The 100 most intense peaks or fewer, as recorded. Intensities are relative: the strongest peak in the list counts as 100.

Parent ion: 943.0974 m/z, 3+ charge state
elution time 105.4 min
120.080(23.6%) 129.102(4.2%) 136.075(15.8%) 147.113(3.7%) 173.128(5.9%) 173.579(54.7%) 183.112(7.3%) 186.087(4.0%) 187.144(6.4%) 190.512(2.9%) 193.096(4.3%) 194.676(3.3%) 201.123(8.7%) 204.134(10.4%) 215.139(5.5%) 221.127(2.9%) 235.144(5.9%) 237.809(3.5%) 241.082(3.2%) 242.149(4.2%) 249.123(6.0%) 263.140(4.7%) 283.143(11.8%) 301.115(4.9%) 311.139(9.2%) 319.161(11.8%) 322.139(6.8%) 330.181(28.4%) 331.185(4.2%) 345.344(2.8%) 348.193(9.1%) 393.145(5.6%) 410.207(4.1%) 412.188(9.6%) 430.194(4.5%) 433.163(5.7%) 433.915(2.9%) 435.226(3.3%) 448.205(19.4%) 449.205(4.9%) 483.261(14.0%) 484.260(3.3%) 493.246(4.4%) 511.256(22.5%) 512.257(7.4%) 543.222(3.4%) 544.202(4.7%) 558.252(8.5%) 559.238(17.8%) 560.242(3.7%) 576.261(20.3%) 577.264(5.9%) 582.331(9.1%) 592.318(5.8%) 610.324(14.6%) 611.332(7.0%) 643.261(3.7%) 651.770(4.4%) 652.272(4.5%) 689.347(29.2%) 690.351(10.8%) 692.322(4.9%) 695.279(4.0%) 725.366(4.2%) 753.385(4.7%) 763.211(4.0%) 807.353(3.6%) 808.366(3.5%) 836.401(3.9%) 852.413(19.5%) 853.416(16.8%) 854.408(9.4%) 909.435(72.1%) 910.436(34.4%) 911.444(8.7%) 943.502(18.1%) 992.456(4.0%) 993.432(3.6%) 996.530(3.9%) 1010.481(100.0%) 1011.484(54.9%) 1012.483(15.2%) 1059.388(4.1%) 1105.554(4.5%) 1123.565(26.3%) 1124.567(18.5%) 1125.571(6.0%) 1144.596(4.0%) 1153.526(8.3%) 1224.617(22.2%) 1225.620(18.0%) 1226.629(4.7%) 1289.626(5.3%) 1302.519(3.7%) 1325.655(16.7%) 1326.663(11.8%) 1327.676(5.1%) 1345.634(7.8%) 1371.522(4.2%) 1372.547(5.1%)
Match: VTFYVNEN[Deamidated]GQC[Methylthio]SLTTITGYLQEDGK (prob. 0.70) / VTFYVN[Deamidated]ENGQC[Methylthio]SLTTITGYLQEDGK (prob. 0.25)
Localization is not certain.
Matched peaks (best match): 120.08 [immonium F] | 129.10 [y1-H2O] | 136.08 [immonium Y] | 147.11 [y1] | 173.13 [a2] | 183.11 [b2-H2O] | 186.09 [int(GQ)] | 187.14 [int(LT-CO)] | 201.12 [b2] | 204.13 [y2] | 215.14 [int(LT)] | 221.13 [int(TF-CO)] | 235.14 [int(YV-CO)] | 242.15 [int(LQ)] | 249.12 [int(TF)] | 263.14 [int(YV)] | 283.14 [int(FY-CO)] | 301.12 [int(N[Deamidated]GQ)] | 311.14 [int(FY)] | 319.16 [y3] | 322.14 [int(TGY)] | 330.18 [b3-H2O] | 331.19 [b3-H2O iso1] | 348.19 [b3] | 410.21 [int(FYV)] | 412.19 [int(TFY)] | 430.19 [y4-H2O] | 435.23 [int(ITGY)] | 448.21 [y4] | 449.21 [y4 iso1] | 483.26 [a4] | 484.26 [a4 iso1] | 493.25 [b4-H2O] | 511.26 [b4] | 512.26 [b4 iso1] | 558.25 [y5-H2O] | 559.24 [y5-NH3] | 560.24 [y5-NH3 iso1] | 576.26 [y5] | 577.26 [y5 iso1] | 582.33 [a5] | 592.32 [b5-H2O] | 610.32 [b5] | 611.33 [b5 iso1] | 689.35 [y6] | 690.35 [y6 iso1] | 852.41 [y7] | 853.42 [y7 iso1] | 909.44 [y8] | 910.44 [y8 iso1] | 911.44 [y8 iso2] | 1010.48 [y9] | 1011.48 [y9 iso1] | 1012.48 [y9 iso2] | 1105.55 [y10-H2O] | 1123.57 [y10] | 1124.57 [y10 iso1] | 1125.57 [y10 iso2] | 1153.53 [b10] | 1224.62 [y11] | 1225.62 [y11 iso1] | 1226.63 [y11 iso2] | 1302.52 [b11] | 1325.66 [y12] | 1326.66 [y12 iso1] | 1327.68 [y12 iso2] | 1371.52 [b12-H2O]

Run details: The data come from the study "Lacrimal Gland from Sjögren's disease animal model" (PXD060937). Sampled organism(s): Mus musculus. Lacrimal glands lysed in 8 M urea buffer, sonicated; 200 µg protein digested with trypsin/Lys-C on S-Trap; nanoLC (C18, 120 min gradient) on Orbitrap Fusion, DDA top-20 HCD, label-free quantitation. The sample: material: lacrimal gland; strain: BALB/c; health: healthy control; time: 38 weeks of age; extract: urea lysate, S-Trap tryptic digest. Digestion: trypsin. Note that the data were acquired on Orbitrap Fusion ETD with HCD fragmentation.